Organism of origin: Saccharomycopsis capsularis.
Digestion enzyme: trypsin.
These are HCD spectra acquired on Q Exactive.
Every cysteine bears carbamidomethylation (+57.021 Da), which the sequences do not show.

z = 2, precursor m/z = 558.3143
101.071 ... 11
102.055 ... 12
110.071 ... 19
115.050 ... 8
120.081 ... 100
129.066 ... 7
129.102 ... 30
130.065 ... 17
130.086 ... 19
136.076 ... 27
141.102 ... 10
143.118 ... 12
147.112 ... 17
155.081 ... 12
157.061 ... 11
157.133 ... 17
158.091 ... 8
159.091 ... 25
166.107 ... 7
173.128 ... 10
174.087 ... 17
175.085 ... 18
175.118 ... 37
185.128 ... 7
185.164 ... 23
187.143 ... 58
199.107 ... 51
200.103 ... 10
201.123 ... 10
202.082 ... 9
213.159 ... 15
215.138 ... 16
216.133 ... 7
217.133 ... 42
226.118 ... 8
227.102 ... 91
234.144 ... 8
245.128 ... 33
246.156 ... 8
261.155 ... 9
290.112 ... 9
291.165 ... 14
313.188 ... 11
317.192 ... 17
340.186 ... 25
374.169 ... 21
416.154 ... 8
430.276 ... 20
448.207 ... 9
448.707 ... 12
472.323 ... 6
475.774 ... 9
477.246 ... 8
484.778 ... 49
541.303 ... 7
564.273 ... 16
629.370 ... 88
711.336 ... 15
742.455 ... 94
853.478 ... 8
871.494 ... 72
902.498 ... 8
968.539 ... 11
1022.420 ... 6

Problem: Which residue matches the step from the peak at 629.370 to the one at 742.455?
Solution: Spacing 113.085 -> leucine or isoleucine (L/I), residue mass 113.084.

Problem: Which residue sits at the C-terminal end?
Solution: Arginine (R).

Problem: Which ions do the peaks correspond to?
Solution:
175.118	y1
246.156	y2
317.192	y3
430.276	y4
629.370	y6
742.455	y7
871.494	y8
484.778	y9²⁺
245.128	b2
374.169	b3
158.091	y1-NH3
541.303	y5-NH3
853.478	y8-H2O
475.774	y9-H2O²⁺
217.133	a2
157.133	internal LA-CO
185.128	internal LA
199.107	internal PE-CO
200.103	internal AQ
227.102	internal PE
313.188	internal LAQ
340.186	internal PEL
101.071	Q immonium
102.055	E immonium
120.081	F immonium

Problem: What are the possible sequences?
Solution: FPELAQIAAR - very high

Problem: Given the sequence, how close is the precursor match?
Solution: The calculated value is m/z 558.3140, and the resulting error is +0.5 ppm.

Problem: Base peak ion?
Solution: The ion F immonium gives the peak at m/z 120.081; it corresponds to the immonium ion of phenylalanine.

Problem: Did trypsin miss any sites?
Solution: None present.

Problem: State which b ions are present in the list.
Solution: b2 and b3.